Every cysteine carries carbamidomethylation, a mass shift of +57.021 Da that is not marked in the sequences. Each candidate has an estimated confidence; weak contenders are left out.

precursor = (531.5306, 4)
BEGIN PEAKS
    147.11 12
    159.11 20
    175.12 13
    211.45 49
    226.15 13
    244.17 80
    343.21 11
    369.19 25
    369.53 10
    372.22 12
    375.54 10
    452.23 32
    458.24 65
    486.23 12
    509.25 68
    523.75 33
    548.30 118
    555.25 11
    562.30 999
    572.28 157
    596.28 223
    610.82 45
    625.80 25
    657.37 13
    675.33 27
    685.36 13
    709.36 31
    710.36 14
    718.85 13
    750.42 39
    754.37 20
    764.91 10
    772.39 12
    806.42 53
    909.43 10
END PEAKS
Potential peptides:
1. VDKDLQSLEDILHQVENK [weak]
Neutral mass: 2122.093 Da
Ion assignments: 572.28 is b10²⁺; 548.30 is y9²⁺; 369.19 is y6-NH3²⁺; 754.37 is y6; 685.36 is b12²⁺; 147.11 is y1

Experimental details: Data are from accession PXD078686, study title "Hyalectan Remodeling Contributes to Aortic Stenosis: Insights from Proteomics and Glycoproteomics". Sample species: Homo sapiens. The sample: material: aortic valve leaflet; extract: 4 M guanidine hydrochloride extract (core matrisome), deglycosylated. Peptides were produced with trypsin as the protease. The spectra come from Q Exactive HF, and fragmentation was by HCD.